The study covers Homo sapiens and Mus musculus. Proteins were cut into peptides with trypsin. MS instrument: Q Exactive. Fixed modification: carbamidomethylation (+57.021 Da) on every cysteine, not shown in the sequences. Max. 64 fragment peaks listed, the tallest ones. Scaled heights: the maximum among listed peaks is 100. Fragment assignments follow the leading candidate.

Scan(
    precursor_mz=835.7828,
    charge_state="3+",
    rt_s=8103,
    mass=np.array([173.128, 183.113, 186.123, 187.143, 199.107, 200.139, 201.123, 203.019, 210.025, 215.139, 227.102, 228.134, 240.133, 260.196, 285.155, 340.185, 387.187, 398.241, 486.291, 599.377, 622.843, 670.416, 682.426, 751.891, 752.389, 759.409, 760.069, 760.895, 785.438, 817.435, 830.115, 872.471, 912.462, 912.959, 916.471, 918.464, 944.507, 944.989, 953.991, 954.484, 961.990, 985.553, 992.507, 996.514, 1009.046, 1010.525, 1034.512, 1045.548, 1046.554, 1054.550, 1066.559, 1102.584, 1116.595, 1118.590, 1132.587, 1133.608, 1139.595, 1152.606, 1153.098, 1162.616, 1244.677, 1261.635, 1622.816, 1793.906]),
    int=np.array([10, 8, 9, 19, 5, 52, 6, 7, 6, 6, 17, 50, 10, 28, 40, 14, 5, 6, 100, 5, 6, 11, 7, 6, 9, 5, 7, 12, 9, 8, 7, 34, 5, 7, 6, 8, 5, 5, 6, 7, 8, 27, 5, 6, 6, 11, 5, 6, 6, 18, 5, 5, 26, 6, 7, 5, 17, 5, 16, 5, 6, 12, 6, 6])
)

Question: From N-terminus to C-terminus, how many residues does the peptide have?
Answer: Peptide length = 23 residues.

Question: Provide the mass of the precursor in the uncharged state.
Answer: Evaluating 3 × (m/z − 1.00728) gives 2504.327 Da.

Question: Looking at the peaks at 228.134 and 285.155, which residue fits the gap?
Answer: The gap amounts to 57.021; the matching residue is glycine (G) at residue mass 57.021.

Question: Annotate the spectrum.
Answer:
260.20  y2
486.29  y4
599.38  y5
670.42  y6
785.44  y7
872.47  y8
985.55  y9
1116.60  y10
1244.68  y11
622.84  y11(2+)
751.89  y13(2+)
912.46  y16(2+)
961.99  y17(2+)
1054.55  y19(2+)
1139.60  y21(2+)
760.07  y21(3+)
228.13  b2
285.16  b3
398.24  b4
682.43  b7
1132.59  b11
1261.64  b12
760.90  b14(2+)
817.44  b15(2+)
918.46  b17(2+)
953.99  b18(2+)
1010.53  b19(2+)
1045.55  y19-H2O(2+)
1102.58  y20-NH3(2+)
752.39  b14-NH3(2+)
944.99  b18-H2O(2+)
200.14  a2
830.12  p-NH3(3+)
173.13  int(IS-CO)
183.11  int(IS-H2O)
186.12  int(GK)
199.11  int(PE-CO)
201.12  int(IS)
227.10  int(PE)
340.19  int(IPE)
387.19  int(EEK)
912.96  y16(2+)+i
954.48  b18(2+)+i

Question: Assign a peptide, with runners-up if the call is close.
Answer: NLGIGKVSSFEEKMISDAIPELK
Assignment confidence: 0.99